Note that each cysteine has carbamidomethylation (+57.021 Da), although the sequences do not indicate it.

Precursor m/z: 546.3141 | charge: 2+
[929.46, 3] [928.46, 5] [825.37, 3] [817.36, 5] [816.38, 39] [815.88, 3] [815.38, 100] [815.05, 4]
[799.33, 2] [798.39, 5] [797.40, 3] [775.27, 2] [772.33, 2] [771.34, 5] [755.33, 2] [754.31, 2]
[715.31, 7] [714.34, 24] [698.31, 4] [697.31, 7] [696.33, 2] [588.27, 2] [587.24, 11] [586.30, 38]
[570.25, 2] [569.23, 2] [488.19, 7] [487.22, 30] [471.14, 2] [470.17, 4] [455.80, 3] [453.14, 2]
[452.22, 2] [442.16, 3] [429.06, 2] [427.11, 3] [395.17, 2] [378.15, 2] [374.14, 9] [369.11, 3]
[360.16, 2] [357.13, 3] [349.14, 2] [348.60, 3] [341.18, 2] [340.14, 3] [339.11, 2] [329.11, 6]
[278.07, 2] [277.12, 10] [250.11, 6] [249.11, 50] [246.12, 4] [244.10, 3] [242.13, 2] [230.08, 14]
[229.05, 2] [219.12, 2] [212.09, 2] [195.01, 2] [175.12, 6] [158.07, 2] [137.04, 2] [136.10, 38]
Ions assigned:
175.12: y1
246.12: y2
374.14: y3
487.22: y4
244.10: y4^2+
586.30: y5
714.34: y6
815.38: y7
928.46: y8
277.12: b2
378.15: b3
357.13: y3-NH3
470.17: y4-NH3
569.23: y5-NH3
697.31: y6-NH3
797.40: y7-H2O
798.39: y7-NH3
360.16: b3-H2O
249.11: a2
698.31: y6-NH3 isotope
715.31: y6 isotope
799.33: y7-NH3 isotope
929.46: y8 isotope
Candidate sequences:
1) YITQVLQAR	0.99
Molecular formula: C49H82N14O14; Precursor error: +0.1 ppm; Explained intensity: 61%; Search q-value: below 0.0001; Protein match: arsenite-transporting ATPase (Tery_0013, Q11AD6); Residues: 83-91; Measured neutral mass: 1090.614 Da; Stretches of unproven order: none

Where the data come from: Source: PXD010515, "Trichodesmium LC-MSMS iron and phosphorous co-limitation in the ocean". This sample is of Trichodesmium erythraeum IMS101 origin. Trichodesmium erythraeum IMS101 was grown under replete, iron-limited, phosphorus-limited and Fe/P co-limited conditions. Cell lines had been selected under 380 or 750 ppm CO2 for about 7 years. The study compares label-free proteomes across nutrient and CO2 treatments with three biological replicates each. Experimental condition: strain: IMS101. The proteins had been digested by trypsin. Spectra from Orbitrap Fusion. The fragment scans are low resolution (about ±0.5 m/z).